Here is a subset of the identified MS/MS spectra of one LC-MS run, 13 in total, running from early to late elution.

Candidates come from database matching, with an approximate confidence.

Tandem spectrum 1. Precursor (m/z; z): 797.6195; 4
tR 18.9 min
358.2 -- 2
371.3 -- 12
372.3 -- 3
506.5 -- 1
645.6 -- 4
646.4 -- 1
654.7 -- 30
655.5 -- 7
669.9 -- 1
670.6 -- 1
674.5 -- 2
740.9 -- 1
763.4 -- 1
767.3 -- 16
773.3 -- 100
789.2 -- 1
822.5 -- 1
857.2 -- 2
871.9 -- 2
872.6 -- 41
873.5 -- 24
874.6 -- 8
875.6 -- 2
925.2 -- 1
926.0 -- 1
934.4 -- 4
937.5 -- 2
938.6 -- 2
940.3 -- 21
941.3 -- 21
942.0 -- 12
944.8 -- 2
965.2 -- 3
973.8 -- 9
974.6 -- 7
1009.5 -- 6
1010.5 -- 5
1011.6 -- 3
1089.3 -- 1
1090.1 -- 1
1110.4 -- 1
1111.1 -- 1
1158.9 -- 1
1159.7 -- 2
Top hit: [TMT6plex]-QPSSQDPPDASHC[Carbamidomethyl]EDPQAHTVTSDPVR 90%
Bond coverage: 5 of 26
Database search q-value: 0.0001
Species: Homo sapiens
Measured neutral mass: 3186.449 Da
What each peak is:
| m/z | ion |
|---|---|
| 371.3 | y3 |
| 372.3 | y3 isotope |
| 654.7 | y12 2+ |
| 674.5 | y6 |
| 872.6 | b6 |
| 873.5 | b6 isotope |
| 874.6 | y8 |
| 875.6 | y8 isotope |

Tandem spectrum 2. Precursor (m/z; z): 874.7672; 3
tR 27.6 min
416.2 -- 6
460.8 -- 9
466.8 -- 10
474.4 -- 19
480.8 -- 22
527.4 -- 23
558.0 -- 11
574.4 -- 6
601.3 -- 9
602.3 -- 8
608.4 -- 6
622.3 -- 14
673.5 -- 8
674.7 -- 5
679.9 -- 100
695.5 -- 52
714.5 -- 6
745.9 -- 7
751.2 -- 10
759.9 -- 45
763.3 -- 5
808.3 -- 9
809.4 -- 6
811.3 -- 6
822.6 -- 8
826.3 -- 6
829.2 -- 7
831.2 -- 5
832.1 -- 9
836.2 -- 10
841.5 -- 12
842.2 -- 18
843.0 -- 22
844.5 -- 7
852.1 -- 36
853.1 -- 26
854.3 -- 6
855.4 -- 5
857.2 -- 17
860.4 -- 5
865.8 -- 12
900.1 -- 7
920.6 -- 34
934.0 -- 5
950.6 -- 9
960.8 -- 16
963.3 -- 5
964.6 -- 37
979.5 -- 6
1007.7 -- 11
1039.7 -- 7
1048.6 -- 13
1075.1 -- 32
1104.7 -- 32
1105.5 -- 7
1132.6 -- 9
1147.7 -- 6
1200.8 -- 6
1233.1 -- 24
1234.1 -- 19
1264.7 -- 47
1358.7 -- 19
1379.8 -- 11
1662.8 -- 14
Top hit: [TMT6plex]-EDK[TMT6plex]EPGEDC[Carbamidomethyl]PSPQPAPASPR 99%
Bond coverage: 10 of 19
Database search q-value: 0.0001
Species: Homo sapiens
Measured neutral mass: 2621.280 Da
What each peak is:
| m/z | ion |
|---|---|
| 460.8 | y9 2+ |
| 474.4 | b2 |
| 480.8 | b4 2+ |
| 527.4 | y5 |
| 558.0 | b6 2+ |
| 622.3 | b7 2+ |
| 679.9 | b8 2+ |
| 695.5 | y7 |
| 745.9 | y14-H2O 2+ |
| 759.9 | b9 2+ |
| 832.1 | y16 2+ |
| 843.0 | b11-H2O 2+ |
| 852.1 | b11 2+ |
| 920.6 | y9 |
| 960.8 | b4 |
| 964.6 | b13 2+ |
| 1007.7 | y10 |
| 1048.6 | b15 2+ |
| 1075.1 | y18 2+ |
| 1104.7 | y11 |
| 1132.6 | y19 2+ or b17 2+ |
| 1264.7 | y12 |
| 1358.7 | b8 |
| 1379.8 | y13 |
| 1662.8 | y16 |

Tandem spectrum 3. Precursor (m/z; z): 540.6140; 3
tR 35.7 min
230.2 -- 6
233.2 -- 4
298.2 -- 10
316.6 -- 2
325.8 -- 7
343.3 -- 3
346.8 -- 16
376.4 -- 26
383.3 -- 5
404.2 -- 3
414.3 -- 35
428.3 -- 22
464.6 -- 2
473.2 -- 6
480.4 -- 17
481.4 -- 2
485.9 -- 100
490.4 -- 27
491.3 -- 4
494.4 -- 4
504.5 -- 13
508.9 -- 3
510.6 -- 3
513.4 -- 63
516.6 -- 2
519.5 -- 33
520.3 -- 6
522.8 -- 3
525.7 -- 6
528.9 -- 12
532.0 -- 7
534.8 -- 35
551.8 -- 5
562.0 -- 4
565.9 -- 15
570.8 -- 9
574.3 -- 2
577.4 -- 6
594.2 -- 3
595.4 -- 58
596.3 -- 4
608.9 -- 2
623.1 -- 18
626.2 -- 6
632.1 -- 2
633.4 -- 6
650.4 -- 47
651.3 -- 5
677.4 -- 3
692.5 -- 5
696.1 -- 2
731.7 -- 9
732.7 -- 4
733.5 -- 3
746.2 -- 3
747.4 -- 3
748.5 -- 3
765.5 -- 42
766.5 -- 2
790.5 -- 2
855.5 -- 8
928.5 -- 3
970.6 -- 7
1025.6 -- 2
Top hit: [TMT6plex]-IHDPYDC[Carbamidomethyl]NK[TMT6plex] 99%
Bond coverage: 8 of 8
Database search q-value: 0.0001
Species: Homo sapiens
Measured neutral mass: 1618.820 Da
What each peak is:
| m/z | ion |
|---|---|
| 298.2 | b3 2+ |
| 325.8 | y3 2+ |
| 343.3 | b1 |
| 346.8 | b4 2+ |
| 376.4 | y1 |
| 383.3 | y4 2+ |
| 428.3 | b5 2+ |
| 480.4 | b2 |
| 481.4 | b2 isotope |
| 485.9 | b6 2+ |
| 490.4 | y2 |
| 491.3 | y2 isotope |
| 504.5 | y6-H2O 2+ |
| 513.4 | y6 2+ |
| 534.8 | prec-H2O 3+ |
| 565.9 | b7 2+ |
| 570.8 | y7 2+ |
| 577.4 | b3-H2O |
| 595.4 | b3 |
| 596.3 | b3 isotope |
| 623.1 | b8 2+ |
| 633.4 | y3-NH3 |
| 650.4 | y3 |
| 651.3 | y3 isotope |
| 692.5 | b4 |
| 765.5 | y4 |
| 766.5 | y4 isotope |
| 855.5 | b5 |
| 928.5 | y5 |
| 970.6 | b6 |
| 1025.6 | y6 |

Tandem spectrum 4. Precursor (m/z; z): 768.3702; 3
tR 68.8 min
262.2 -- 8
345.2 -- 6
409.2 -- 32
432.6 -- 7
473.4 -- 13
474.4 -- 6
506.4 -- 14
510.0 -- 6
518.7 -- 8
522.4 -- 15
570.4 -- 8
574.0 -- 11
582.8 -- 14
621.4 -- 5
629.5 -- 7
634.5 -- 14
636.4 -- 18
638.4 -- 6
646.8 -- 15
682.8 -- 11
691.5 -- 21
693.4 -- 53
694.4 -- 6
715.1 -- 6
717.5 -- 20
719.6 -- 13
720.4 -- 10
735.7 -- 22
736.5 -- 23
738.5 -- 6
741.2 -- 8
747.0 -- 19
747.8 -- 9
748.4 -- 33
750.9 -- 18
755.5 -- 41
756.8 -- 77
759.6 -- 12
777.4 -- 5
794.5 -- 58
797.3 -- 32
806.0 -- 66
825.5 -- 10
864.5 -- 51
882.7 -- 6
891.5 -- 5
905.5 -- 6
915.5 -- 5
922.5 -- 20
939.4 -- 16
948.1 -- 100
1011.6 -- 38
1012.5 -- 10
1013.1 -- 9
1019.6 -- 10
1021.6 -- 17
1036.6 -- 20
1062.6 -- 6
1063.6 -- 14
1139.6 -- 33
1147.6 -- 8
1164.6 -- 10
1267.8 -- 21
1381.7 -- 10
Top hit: [TMT6plex]-QETEFFQQNQTGNIM[Oxidation]SR 99%
Bond coverage: 12 of 16
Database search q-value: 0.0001
Species: Homo sapiens
Measured neutral mass: 2302.089 Da
What each peak is:
| m/z | ion |
|---|---|
| 262.2 | y2 |
| 409.2 | y3 |
| 506.4 | b6 2+ |
| 510.0 | y9-H2O 2+ |
| 518.7 | y9 2+ |
| 522.4 | y4 |
| 570.4 | b3-H2O |
| 574.0 | y10-H2O 2+ |
| 582.8 | y10 2+ |
| 634.5 | b8 2+ |
| 636.4 | y5 |
| 646.8 | y11 2+ |
| 691.5 | b9 2+ |
| 693.4 | y6 |
| 694.4 | y6 isotope |
| 717.5 | b4 |
| 755.5 | b10 2+ |
| 777.4 | y7-NH3 |
| 794.5 | y7 |
| 797.3 | b11-H2O 2+ |
| 806.0 | b11 2+ |
| 825.5 | b12-H2O 2+ |
| 864.5 | b5 |
| 882.7 | b13-H2O 2+ |
| 891.5 | b13 2+ |
| 905.5 | y8-NH3 |
| 922.5 | y8 |
| 948.1 | b14 2+ |
| 1011.6 | b6 |
| 1012.5 | b6 isotope |
| 1019.6 | y9-NH3 |
| 1021.6 | b15 2+ |
| 1036.6 | y9 |
| 1139.6 | b7 |
| 1147.6 | y10-NH3 |
| 1164.6 | y10 |
| 1267.8 | b8 |
| 1381.7 | b9 |

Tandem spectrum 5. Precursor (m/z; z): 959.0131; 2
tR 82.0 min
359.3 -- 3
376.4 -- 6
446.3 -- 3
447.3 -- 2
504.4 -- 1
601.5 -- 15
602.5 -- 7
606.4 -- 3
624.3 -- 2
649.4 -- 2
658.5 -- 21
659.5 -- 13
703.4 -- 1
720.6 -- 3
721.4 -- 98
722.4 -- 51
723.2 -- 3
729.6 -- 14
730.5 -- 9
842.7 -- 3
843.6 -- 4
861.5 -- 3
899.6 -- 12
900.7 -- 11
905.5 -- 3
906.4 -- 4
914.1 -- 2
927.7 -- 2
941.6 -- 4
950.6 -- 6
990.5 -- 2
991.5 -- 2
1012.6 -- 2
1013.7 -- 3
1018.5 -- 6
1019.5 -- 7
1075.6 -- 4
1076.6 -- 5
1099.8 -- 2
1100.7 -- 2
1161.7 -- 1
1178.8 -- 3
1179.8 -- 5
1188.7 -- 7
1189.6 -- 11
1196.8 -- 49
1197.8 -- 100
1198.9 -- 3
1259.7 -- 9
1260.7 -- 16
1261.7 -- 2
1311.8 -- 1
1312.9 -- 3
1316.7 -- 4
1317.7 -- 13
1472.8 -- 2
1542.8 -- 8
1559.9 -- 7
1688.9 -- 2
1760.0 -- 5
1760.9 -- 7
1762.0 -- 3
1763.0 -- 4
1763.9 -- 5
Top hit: [TMT6plex]-ESC[Carbamidomethyl]DPSLGLAGPGAK[TMT6plex] 99%
Bond coverage: 13 of 14
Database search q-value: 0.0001
Species: Homo sapiens
Measured neutral mass: 1916.012 Da
What each peak is:
| m/z | ion |
|---|---|
| 359.3 | b1 |
| 376.4 | y1 |
| 446.3 | b2 |
| 504.4 | y3 |
| 601.5 | y4 |
| 602.5 | y4 isotope |
| 606.4 | b3 |
| 658.5 | y5 |
| 703.4 | b4-H2O |
| 721.4 | b4 |
| 722.4 | b4 isotope |
| 729.6 | y6 |
| 842.7 | y7 |
| 899.6 | y8 |
| 905.5 | b6 |
| 990.5 | a7 |
| 1012.6 | y9 |
| 1018.5 | b7 |
| 1075.6 | b8 |
| 1099.8 | y10 |
| 1178.8 | y11-H2O |
| 1179.8 | y11-NH3 |
| 1188.7 | b9 |
| 1196.8 | y11 |
| 1259.7 | b10 |
| 1316.7 | b11 |

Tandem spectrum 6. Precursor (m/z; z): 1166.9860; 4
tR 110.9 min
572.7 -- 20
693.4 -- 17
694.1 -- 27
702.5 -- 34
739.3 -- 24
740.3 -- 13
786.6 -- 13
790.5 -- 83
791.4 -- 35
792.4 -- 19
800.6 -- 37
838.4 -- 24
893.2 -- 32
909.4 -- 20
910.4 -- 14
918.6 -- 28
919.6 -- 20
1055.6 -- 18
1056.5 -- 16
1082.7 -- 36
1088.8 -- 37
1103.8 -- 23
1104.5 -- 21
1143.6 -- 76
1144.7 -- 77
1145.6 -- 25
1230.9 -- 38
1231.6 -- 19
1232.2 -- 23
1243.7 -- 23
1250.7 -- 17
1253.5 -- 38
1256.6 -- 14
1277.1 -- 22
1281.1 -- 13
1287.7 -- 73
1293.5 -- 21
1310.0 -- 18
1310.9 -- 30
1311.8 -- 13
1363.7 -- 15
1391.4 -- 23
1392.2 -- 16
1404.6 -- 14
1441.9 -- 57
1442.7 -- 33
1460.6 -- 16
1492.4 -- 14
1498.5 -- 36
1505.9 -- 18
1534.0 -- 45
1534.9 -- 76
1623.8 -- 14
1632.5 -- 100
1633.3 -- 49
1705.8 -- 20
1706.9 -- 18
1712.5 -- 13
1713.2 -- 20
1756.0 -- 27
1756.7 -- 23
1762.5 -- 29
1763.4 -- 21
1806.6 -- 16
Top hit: [TMT6plex]-DIGC[Carbamidomethyl]DQHTSC[Carbamidomethyl]PVGQTC[Carbamidomethyl]C[Carbamidomethyl]PSLGGSWAC[Carbamidomethyl]C[Carbamidomethyl]QLPHAVC[Carbamidomethyl]C[Carbamidomethyl]EDR 90%
Bond coverage: 14 of 37
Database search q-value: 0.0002
Species: Homo sapiens
Measured neutral mass: 4663.915 Da
What each peak is:
| m/z | ion |
|---|---|
| 702.5 | b10 2+ |
| 739.3 | y5 |
| 740.3 | y5 isotope |
| 790.5 | b5 |
| 791.4 | b5 isotope |
| 800.6 | b12 2+ |
| 838.4 | y6 |
| 893.2 | b14 2+ |
| 909.4 | y7 |
| 910.4 | y7 isotope |
| 918.6 | b6 |
| 919.6 | b6 isotope |
| 1055.6 | b7 |
| 1103.8 | b17 2+ |
| 1143.6 | y9 |
| 1230.9 | y21 2+ |
| 1243.7 | b9 |
| 1256.6 | y10 |
| 1310.9 | y22 2+ |
| 1534.0 | y26 2+ |

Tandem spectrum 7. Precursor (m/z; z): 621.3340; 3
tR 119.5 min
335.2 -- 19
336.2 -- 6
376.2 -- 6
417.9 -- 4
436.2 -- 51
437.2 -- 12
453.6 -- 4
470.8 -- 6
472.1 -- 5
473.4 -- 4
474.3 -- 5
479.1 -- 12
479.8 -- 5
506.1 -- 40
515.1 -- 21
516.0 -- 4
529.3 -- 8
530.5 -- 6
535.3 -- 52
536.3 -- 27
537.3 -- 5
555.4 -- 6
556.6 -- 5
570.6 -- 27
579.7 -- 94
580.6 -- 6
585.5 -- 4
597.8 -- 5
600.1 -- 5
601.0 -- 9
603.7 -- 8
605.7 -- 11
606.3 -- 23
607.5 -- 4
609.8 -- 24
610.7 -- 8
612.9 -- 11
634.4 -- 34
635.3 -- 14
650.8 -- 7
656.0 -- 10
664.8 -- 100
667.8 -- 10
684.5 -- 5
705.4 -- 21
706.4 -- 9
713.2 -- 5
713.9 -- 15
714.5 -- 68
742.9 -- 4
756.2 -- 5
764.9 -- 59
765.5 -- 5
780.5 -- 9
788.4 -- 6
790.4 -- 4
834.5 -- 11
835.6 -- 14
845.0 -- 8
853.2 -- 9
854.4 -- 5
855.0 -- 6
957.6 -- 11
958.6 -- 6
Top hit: [TMT6plex]-LLVEDGTAEAVVTC[Carbamidomethyl]R 99%
Bond coverage: 9 of 14
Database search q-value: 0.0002
Species: Homo sapiens
Measured neutral mass: 1860.980 Da
What each peak is:
| m/z | ion |
|---|---|
| 335.2 | y2 |
| 417.9 | y7 2+ |
| 436.2 | y3 |
| 437.2 | y3 isotope |
| 506.1 | b8-H2O 2+ |
| 515.1 | b8 2+ |
| 535.3 | y4 |
| 555.4 | b3 |
| 579.7 | b9 2+ |
| 634.4 | y5 |
| 635.3 | y5 isotope |
| 664.8 | b11 2+ |
| 684.5 | b4 |
| 705.4 | y6 |
| 706.4 | y6 isotope |
| 713.9 | b12 2+ |
| 764.9 | b13 2+ |
| 834.5 | y7 |
| 835.6 | b14-H2O 2+ |
| 957.6 | b7 |
| 958.6 | b7 isotope |

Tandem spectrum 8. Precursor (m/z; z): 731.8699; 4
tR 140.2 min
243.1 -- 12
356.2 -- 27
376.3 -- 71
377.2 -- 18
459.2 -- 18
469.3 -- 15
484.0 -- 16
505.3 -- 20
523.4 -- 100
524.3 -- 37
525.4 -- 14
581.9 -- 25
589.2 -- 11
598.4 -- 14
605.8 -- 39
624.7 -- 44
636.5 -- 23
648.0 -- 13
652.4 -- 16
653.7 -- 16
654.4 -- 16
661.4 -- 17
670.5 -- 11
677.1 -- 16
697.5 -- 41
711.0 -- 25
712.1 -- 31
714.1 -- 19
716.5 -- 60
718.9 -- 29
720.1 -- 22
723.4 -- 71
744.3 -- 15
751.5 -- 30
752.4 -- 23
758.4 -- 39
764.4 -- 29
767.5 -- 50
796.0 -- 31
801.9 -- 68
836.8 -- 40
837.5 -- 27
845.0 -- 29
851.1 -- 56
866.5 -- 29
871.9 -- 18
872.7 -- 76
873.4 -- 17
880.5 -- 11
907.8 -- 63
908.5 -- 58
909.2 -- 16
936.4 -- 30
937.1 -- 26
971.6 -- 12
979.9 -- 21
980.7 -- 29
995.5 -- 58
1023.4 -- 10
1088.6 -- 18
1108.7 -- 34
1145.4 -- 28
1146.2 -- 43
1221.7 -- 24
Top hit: [TMT6plex]-LLTEMVMSHSQGGAAAGSSEDLM[Oxidation]K[TMT6plex] 99%
Bond coverage: 11 of 23
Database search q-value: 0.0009
Species: Homo sapiens
Measured neutral mass: 2923.450 Da
What each peak is:
| m/z | ion |
|---|---|
| 376.3 | y1 |
| 377.2 | y1 isotope |
| 505.3 | y2-H2O |
| 523.4 | y2 |
| 524.3 | y2 isotope |
| 636.5 | y3 |
| 670.5 | y18 3+ |
| 711.0 | y13-H2O 2+ |
| 751.5 | y4 |
| 836.8 | b14 2+ |
| 871.9 | b15 2+ |
| 880.5 | y5 |
| 907.8 | b16 2+ |
| 936.4 | b17 2+ |
| 979.9 | b18 2+ |
| 1023.4 | b19 2+ |
| 1145.4 | b21 2+ |

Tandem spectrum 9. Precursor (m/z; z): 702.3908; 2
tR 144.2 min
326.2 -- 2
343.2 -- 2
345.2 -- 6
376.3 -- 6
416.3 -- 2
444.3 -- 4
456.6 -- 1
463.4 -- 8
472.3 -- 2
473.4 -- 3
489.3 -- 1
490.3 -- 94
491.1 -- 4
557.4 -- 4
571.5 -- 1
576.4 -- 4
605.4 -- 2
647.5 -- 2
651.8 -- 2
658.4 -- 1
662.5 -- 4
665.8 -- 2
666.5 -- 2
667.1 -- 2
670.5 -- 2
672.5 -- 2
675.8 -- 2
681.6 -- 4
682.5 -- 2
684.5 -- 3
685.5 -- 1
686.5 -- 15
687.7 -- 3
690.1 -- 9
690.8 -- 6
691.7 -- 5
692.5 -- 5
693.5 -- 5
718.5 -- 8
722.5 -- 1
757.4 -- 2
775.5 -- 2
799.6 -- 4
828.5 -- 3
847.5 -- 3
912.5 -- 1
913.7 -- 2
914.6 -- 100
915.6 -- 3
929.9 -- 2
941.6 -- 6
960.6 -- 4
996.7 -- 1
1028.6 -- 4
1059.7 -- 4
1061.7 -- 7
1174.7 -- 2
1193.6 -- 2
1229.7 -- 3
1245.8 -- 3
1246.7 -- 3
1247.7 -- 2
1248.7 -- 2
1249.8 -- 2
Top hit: [TMT6plex]-DVLEIDFPAR 99%
Bond coverage: 8 of 9
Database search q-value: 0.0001
Species: Homo sapiens
Measured neutral mass: 1402.767 Da
What each peak is:
| m/z | ion |
|---|---|
| 343.2 | y3 |
| 345.2 | b1 |
| 444.3 | b2 |
| 473.4 | y4-NH3 |
| 490.3 | y4 |
| 557.4 | b3 |
| 686.5 | b4 |
| 693.5 | prec-H2O 2+ |
| 718.5 | y6 |
| 799.6 | b5 |
| 847.5 | y7 |
| 914.6 | b6 |
| 915.6 | b6 isotope |
| 960.6 | y8 |
| 1059.7 | y9 |
| 1061.7 | b7 |
| 1229.7 | b9 |

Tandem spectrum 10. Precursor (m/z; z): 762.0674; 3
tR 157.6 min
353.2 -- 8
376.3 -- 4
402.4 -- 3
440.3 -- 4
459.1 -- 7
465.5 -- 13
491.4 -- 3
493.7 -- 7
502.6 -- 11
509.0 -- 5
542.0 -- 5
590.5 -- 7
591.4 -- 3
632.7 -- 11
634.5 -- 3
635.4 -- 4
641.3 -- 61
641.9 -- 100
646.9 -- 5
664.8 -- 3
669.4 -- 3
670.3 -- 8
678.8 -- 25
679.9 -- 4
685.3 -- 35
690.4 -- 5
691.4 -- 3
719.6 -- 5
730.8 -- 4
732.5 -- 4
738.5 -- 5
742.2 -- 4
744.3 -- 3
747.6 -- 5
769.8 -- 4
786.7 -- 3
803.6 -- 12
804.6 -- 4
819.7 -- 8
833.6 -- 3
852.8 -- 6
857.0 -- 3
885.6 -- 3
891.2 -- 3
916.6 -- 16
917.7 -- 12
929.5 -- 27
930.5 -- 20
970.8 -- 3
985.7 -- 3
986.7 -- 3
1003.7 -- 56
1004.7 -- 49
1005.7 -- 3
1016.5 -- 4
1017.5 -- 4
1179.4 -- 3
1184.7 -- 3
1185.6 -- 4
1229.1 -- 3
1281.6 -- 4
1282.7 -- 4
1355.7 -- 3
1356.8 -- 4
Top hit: [TMT6plex]-SPFEIISPPASPPEM[Oxidation]VGQR 90%
Bond coverage: 7 of 18
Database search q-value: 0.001
Species: Homo sapiens
Measured neutral mass: 2283.180 Da
What each peak is:
| m/z | ion |
|---|---|
| 465.5 | y8 2+ |
| 502.6 | b7 2+ |
| 509.0 | y9 2+ |
| 632.7 | y12-H2O 2+ |
| 641.3 | y12 2+ |
| 678.8 | b11 2+ |
| 685.3 | y13 2+ |
| 690.4 | b4 |
| 803.6 | b5 |
| 804.6 | b5 isotope |
| 916.6 | b6 |
| 917.7 | b6 isotope |
| 929.5 | y8 |
| 930.5 | y8 isotope |
| 985.7 | b7-H2O |
| 986.7 | b7-H2O isotope |
| 1003.7 | b7 |
| 1016.5 | y9 |
| 1184.7 | y11 |
| 1355.7 | b11 |

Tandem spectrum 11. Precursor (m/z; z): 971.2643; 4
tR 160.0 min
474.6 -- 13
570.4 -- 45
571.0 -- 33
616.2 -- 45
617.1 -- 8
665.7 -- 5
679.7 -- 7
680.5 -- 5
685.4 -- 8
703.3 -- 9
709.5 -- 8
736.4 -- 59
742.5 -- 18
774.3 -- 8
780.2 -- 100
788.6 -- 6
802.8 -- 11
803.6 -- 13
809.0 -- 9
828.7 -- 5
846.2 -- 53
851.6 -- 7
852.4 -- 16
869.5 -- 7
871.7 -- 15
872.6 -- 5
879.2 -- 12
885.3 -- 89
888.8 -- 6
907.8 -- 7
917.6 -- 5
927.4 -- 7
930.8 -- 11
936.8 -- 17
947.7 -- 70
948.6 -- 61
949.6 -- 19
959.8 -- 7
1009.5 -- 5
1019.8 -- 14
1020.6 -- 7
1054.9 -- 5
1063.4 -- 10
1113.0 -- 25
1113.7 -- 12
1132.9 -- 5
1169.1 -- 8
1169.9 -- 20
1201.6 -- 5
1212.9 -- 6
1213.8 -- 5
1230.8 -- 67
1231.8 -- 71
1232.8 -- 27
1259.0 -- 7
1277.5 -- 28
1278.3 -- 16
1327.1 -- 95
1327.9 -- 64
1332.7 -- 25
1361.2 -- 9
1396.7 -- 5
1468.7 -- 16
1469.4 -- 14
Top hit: [TMT6plex]-VSGPDPK[TMT6plex]PGSNC[Carbamidomethyl]SPAQSVLSEVPSVPTNGMAK[TMT6plex] 90%
Bond coverage: 10 of 31
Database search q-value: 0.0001
Species: Homo sapiens
Measured neutral mass: 3881.028 Da
What each peak is:
| m/z | ion |
|---|---|
| 474.6 | y7 2+ |
| 570.4 | b4 |
| 616.2 | y10 2+ |
| 665.7 | y11 2+ |
| 685.4 | b5 |
| 871.7 | b13 2+ |
| 947.7 | y7 |
| 1019.8 | b16 2+ |
| 1063.4 | b17 2+ |
| 1113.0 | b18 2+ |
| 1169.1 | b19 2+ |
| 1230.8 | y10 |
| 1277.5 | b21 2+ |
| 1327.1 | b22 2+ |
| 1468.7 | b25 2+ |

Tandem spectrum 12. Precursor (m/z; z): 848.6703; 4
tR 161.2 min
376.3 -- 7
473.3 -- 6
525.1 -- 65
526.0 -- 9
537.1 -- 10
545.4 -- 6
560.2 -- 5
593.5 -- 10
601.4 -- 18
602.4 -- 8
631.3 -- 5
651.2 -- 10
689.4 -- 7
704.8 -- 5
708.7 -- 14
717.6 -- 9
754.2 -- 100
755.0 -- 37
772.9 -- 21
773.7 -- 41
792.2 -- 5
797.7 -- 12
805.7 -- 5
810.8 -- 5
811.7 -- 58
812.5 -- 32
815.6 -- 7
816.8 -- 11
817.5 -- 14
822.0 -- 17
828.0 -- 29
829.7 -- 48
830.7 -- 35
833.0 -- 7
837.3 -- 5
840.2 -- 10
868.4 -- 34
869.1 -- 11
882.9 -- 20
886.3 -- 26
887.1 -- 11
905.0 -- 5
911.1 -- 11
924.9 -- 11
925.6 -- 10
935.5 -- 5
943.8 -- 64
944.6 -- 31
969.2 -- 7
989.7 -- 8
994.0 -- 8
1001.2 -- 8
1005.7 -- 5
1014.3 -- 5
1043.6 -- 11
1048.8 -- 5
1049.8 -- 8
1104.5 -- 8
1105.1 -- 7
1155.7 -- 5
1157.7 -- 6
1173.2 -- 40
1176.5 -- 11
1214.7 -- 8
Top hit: [TMT6plex]-VGHM[Oxidation]SSVELDDELLDPDMDPPHPFPK[TMT6plex] 99%
Bond coverage: 13 of 25
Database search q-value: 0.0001
Species: Homo sapiens
Measured neutral mass: 3390.652 Da
What each peak is:
| m/z | ion |
|---|---|
| 376.3 | y1 |
| 473.3 | y2 |
| 525.1 | y7 2+ |
| 537.1 | b8 2+ |
| 593.5 | b9 2+ |
| 651.2 | b10 2+ |
| 708.7 | b11 2+ |
| 717.6 | y4 |
| 754.2 | y11 2+ |
| 772.9 | b12 2+ |
| 811.7 | y12 2+ |
| 829.7 | b13 2+ |
| 868.4 | y13 2+ |
| 886.3 | b14 2+ |
| 924.9 | y14 2+ or b23 3+ |
| 925.6 | b7-H2O |
| 943.8 | b15 2+ |
| 1048.8 | y7 |
| 1049.8 | b17 2+ |
| 1104.5 | y17 2+ |

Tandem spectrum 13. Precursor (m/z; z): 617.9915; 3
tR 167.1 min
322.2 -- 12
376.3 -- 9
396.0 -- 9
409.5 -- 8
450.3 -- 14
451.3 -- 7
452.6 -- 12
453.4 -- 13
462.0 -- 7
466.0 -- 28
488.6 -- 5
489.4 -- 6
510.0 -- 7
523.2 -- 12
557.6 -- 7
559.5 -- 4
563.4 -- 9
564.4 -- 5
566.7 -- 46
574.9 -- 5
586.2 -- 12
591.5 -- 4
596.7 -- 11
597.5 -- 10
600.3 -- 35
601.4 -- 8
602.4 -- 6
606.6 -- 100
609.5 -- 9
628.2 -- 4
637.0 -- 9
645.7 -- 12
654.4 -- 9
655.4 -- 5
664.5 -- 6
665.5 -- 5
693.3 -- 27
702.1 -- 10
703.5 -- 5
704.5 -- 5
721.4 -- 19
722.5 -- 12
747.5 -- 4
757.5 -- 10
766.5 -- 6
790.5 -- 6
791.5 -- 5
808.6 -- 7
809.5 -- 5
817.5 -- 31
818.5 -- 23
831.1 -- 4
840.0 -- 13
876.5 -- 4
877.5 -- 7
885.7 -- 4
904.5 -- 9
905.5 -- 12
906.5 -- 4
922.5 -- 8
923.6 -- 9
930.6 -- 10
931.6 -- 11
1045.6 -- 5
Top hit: [TMT6plex]-YGGFYINSGTLQFR 99%
Bond coverage: 8 of 13
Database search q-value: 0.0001
Species: Homo sapiens
Measured neutral mass: 1850.953 Da
What each peak is:
| m/z | ion |
|---|---|
| 322.2 | y2 |
| 450.3 | y3 or b2 |
| 489.4 | b3-H2O |
| 523.2 | b7 2+ |
| 563.4 | y4 |
| 566.7 | b8 2+ |
| 600.3 | y10 2+ |
| 654.4 | b4 |
| 655.4 | b4 isotope |
| 664.5 | y5 |
| 702.1 | y12 2+ or b11 2+ |
| 703.5 | y6-H2O |
| 721.4 | y6 |
| 808.6 | y7 |
| 817.5 | b5 |
| 904.5 | y8-H2O |
| 905.5 | y8-NH3 |
| 906.5 | y8-NH3 isotope |
| 922.5 | y8 |
| 930.6 | b6 |

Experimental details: Source organism: Homo sapiens. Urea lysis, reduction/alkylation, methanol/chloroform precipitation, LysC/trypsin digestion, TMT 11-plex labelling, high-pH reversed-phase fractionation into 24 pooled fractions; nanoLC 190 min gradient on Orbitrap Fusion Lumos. Experimental condition: run type: fraction series; strain: Jurkat; material: cells; health: T-cell acute lymphoblastic leukemia cell line; time: 4 hours; tmt channels: vehicle (DMSO) x3, ALV1 1 µM, ALV2 1 µM; fraction: 21. Proteins were cut into peptides with trypsin. Which instrument and fragmentation? Orbitrap Fusion Lumos and CID. Fragments were measured at unit resolution, so match them within 0.5 m/z.